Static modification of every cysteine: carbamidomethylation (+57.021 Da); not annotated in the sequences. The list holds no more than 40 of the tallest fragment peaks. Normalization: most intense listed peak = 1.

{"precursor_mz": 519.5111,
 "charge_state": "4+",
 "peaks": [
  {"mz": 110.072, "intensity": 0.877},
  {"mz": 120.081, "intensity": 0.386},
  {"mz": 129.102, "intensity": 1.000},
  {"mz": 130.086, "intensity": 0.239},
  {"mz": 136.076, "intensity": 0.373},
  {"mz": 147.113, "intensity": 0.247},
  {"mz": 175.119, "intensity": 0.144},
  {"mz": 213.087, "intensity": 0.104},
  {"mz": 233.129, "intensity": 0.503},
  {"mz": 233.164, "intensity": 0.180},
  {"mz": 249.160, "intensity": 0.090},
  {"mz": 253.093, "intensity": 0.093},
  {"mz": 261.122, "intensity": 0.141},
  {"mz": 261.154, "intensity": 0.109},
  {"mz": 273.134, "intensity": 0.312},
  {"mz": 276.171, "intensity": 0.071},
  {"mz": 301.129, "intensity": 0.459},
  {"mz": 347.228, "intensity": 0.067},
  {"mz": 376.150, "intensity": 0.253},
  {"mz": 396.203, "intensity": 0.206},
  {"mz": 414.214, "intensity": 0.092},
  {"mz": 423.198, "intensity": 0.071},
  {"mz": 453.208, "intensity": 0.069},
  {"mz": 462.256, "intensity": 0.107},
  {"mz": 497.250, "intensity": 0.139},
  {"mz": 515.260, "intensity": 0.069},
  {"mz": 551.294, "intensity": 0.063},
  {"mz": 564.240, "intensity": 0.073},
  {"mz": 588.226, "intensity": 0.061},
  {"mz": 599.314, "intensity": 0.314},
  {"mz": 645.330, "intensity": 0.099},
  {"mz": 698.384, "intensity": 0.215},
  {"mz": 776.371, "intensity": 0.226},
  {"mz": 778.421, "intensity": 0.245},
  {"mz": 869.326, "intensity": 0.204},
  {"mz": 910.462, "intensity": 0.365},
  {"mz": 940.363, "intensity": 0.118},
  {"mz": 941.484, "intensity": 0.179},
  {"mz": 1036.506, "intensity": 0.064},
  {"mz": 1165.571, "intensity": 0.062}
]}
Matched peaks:
110.072,imm. H
120.081,imm. F
129.102,y1-H2O
130.086,y1-NH3
136.076,imm. Y
147.113,y1
213.087,internal DP
233.129,internal PY-CO
253.093,internal HD
261.122,internal PY
273.134,a2
276.171,internal FK
301.129,b2
347.228,y3
376.150,internal PYD
396.203,b3-H2O
414.214,b3
453.208,internal VHDT
462.256,y4
497.250,b4-H2O
515.260,b4
564.240,internal PDVHD
588.226,internal PYDPD
599.314,y5
698.384,y6
910.462,y8
1165.571,b9
Top candidate: HYITFKPYDPDVHDTVK - 99%
PTMs: none; Theoretical neutral mass: 2074.0160 Da; Error: -0.3 ppm; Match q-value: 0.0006; Order not shown by the fragments: H1-Y2, F5-D9, P10-D11, T15-V16

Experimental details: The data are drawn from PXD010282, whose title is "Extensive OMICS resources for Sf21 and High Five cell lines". Organisms in this study: Spodoptera frugiperda and Trichoplusia ni. Experimental condition: strain: Sf21; material: cells; extract: tryptic peptides, high pH reversed-phase prefractionated; method: MaxQuant Andromeda peak list, HCD FTMS. The proteins were cleaved with trypsin. The software merged each recognised isotope cluster into one peak at charge 1.